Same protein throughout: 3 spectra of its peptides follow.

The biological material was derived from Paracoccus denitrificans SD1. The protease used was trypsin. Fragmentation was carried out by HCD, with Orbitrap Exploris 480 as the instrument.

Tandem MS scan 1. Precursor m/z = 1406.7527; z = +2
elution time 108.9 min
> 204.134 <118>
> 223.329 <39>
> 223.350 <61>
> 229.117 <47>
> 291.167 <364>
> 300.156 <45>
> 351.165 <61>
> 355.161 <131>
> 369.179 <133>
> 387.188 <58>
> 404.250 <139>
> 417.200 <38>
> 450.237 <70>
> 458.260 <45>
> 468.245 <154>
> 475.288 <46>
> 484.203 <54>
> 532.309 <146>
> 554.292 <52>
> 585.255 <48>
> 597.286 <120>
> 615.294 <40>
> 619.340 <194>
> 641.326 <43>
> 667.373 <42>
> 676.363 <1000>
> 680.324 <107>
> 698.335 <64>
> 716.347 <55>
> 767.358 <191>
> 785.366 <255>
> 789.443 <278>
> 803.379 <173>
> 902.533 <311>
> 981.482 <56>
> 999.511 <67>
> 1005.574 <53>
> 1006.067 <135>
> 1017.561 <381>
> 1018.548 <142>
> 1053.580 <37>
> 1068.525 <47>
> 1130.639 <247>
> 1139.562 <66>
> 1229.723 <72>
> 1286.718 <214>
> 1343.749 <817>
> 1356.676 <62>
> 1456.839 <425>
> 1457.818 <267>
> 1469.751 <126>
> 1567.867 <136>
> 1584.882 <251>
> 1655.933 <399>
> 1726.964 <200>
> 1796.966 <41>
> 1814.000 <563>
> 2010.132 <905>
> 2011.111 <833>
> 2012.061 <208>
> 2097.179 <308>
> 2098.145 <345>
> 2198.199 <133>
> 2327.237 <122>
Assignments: 204.13 -> y_2, 291.17 -> y_3, 404.25 -> y_4, 475.29 -> y_5, 532.31 -> y_6, 619.34 -> y_7, 676.36 -> y_8, 789.44 -> y_9, 902.53 -> y_10, 1017.56 -> y_11, 1130.64 -> y_12, 1229.72 -> y_13, 1286.72 -> y_14, 1343.75 -> y_15, 1456.84 -> y_16, 1584.88 -> y_17, 1655.93 -> y_18, 1726.96 -> y_19, 1814.00 -> y_20, 2010.13 -> y_22, 1005.57 -> y_22²⁺, 2097.18 -> y_23, 2198.20 -> y_24, 2327.24 -> y_25, 300.16 -> b_3, 387.19 -> b_4, 615.29 -> b_6, 716.35 -> b_7, 803.38 -> b_8, 999.51 -> b_10, 1356.68 -> b_14, 1469.75 -> b_15, 458.26 -> y_5-NH3, 1567.87 -> y_17-NH3, 1796.97 -> y_20-NH3, 369.18 -> b_4-H2O, 468.25 -> b_5-H2O, 597.29 -> b_6-H2O, 698.34 -> b_7-H2O, 785.37 -> b_8-H2O, 981.48 -> b_10-H2O, 1068.53 -> b_11-H2O, 1139.56 -> b_12-H2O, 229.12 -> int. VE, 417.20 -> int. SVET, 554.29 -> int. PVSAAQ
Peptide call: EGLSVETSPVSAAQLGGVIDLIGSGAISGK
Reliability: high
Lower-ranked matches: none found

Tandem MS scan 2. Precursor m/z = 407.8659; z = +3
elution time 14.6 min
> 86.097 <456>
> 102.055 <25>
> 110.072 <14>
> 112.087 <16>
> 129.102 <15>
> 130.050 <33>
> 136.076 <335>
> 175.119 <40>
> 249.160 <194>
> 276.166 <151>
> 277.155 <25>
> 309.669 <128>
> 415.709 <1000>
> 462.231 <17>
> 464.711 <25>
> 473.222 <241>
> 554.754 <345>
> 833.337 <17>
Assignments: 175.12 -> y_1, 276.17 -> y_2, 462.23 -> y_4, 309.67 -> y_5²⁺, 415.71 -> y_7²⁺, 473.22 -> y_8²⁺, 554.75 -> y_9²⁺, 277.16 -> b_2, 464.71 -> b_8-H2O²⁺, 249.16 -> a_2, 86.10 -> immonium L/I, 102.06 -> immonium E, 112.09 -> immonium R-NH3, 136.08 -> immonium Y
Peptide call: LYDPDRGETR
Reliability: high
Lower-ranked matches: none found

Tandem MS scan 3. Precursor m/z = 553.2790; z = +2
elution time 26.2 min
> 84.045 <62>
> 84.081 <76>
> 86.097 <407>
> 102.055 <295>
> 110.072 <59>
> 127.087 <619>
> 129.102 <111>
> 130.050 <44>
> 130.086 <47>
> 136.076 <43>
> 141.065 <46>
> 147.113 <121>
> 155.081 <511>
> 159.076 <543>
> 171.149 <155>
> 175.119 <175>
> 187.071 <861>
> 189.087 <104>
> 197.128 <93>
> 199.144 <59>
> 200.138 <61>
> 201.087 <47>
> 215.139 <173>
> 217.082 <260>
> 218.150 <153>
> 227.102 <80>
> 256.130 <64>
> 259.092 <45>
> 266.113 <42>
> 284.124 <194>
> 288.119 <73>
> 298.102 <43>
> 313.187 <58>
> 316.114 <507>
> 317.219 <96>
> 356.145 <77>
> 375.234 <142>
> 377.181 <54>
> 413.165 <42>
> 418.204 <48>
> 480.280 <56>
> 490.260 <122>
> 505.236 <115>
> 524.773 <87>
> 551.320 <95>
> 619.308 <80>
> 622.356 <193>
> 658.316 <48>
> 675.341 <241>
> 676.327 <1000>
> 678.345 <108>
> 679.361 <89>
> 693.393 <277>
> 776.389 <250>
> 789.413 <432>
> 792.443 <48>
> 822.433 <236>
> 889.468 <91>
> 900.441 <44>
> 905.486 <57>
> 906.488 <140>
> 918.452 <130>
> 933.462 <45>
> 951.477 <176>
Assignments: 147.11 -> y_1, 218.15 -> y_2, 317.22 -> y_3, 480.28 -> y_4, 551.32 -> y_5, 622.36 -> y_6, 693.39 -> y_7, 822.43 -> y_8, 951.48 -> y_9, 524.77 -> y_10²⁺, 155.08 -> b_2, 284.12 -> b_3, 413.17 -> b_4, 129.10 -> y_1-H2O, 130.09 -> y_1-NH3, 200.14 -> y_2-H2O, 933.46 -> y_9-H2O, 266.11 -> b_3-H2O, 127.09 -> a_2, 256.13 -> a_3, 356.15 -> int. PEE, 377.18 -> int. AAAY, 84.05 -> immonium E-H2O, 84.08 -> immonium K-NH3, 102.06 -> immonium E, 136.08 -> immonium Y
Peptide call: GPEEAAAYVAK
Reliability: high
Lower-ranked matches: none found

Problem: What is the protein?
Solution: Aspartyl/glutamyl-tRNA(Asn/Gln) amidotransferase subunit B (gatB, A1B3C9).

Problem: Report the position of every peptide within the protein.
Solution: GPEEAAAYVAK (181-191), LYDPDRGETR (279-288), EGLSVETSPVSAAQLGGVIDLIGSGAISGK (386-415).

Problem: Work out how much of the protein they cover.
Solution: The coverage comes to 51 of 504 residues, or 10%.